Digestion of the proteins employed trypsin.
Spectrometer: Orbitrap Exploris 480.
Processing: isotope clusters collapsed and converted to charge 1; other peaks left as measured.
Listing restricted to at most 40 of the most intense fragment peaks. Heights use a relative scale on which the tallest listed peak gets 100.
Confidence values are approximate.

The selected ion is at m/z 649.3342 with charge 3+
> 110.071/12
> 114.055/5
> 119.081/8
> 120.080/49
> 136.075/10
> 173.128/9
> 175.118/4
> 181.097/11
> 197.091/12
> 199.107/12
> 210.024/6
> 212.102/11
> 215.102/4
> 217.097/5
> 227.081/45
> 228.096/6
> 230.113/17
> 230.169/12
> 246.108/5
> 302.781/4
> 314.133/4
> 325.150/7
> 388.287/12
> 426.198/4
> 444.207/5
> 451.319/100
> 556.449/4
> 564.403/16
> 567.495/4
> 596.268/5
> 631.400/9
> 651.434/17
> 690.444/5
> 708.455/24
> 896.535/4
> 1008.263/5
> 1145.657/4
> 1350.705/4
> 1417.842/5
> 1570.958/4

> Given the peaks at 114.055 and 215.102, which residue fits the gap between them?
A residue mass of 101.048, that of threonine (T), matches the observed gap of 101.047.

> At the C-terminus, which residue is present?
It is lysine (K).

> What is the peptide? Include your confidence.
[+42.0106]-ATQTC[+57.0215]TPTFSTGSIK[+304.2071]
How sure: 99%

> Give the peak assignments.
y(1) = 451.32; y(2) = 564.40; y(3) = 651.43; y(4) = 708.46; y(6) = 896.54; b(1) = 114.06; b(2) = 215.10; b(4) = 444.21; y(4)-H2O = 690.44; b(2)-H2O = 197.09; b(3)-H2O = 325.15; b(4)-H2O = 426.20; int(TP-H2O) = 181.10; int(TP) = 199.11; int(TQ-H2O) = 212.10; int(STG-H2O) = 228.10; int(TQ) = 230.11; int(STG) = 246.11; Imm-F = 120.08